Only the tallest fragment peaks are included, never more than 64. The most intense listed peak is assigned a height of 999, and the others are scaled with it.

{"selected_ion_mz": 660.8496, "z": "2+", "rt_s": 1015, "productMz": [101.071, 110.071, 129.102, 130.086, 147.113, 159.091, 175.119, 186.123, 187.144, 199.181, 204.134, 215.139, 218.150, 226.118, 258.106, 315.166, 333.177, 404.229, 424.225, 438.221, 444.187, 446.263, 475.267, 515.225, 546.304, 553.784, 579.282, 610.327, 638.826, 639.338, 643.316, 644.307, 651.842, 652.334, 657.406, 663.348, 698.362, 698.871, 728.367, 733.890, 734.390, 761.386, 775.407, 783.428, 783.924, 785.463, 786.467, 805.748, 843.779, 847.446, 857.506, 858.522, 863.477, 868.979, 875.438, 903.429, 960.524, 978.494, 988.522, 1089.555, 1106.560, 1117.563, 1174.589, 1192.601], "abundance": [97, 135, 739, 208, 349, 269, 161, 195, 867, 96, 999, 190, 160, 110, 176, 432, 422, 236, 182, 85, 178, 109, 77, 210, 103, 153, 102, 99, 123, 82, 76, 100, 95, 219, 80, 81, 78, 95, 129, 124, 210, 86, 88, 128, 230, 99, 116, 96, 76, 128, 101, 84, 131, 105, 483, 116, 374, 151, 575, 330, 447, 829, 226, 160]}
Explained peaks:
y1+ +K 147.113
y2+ +G 204.134
y3+ +E 333.177
y4+ +I 446.263
y7+ +RNF 863.477
y8+ +D 978.494
y9+ +Q 1106.560
y9++ 553.784
y10++ +I 610.327
b2+ +TI 215.139
b6+ 728.367
b7+ +F 875.438
b7++ 438.221
b8+ +I 988.522
b9+ +E 1117.563
b10+ +G 1174.589
y1-H2O+ 129.102
y1-NH3+ 130.086
y2-H2O+ 186.123
y3-H2O+ 315.166
b10-NH3++ 579.282
a2+ 187.144
a7+ 847.446
a8+ 960.524
precursor-H2O++ 651.842
precursor-NH3++ 652.334
imm Q 101.071
Peptide: TIQDRNFIEGK
Match confidence: 99%
Modified residues: none
Formula: C57H93N17O19
Calculated monoisotopic mass: 1319.6834 Da
Error: +1.0 ppm
Explained intensity: 64%
Bonds covered: 9 of 10
Protein match: Ribosomal protein uS12 methylthiotransferase RimO (rimO, B2ULZ9)
Protein positions: 124-134
Protein's organism: Akkermansia muciniphila
Observed mass: 1319.685 Da
Stretches of unproven order: R5-N6

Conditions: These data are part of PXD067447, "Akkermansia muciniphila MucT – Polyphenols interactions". The biological source of the sample is Akkermansia muciniphila ATCC BAA-835. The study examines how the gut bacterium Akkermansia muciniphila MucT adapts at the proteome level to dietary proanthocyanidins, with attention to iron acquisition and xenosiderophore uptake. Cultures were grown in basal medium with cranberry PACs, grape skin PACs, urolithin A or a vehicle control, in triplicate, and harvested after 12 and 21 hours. Recorded for this sample: strain: MucT (ATCC BAA-835); material: cells; medium: basal medium; treatment: vehicle control; time: 12 h. Digestion of the proteins employed trypsin. Acquisition: HCD on Orbitrap Exploris 480.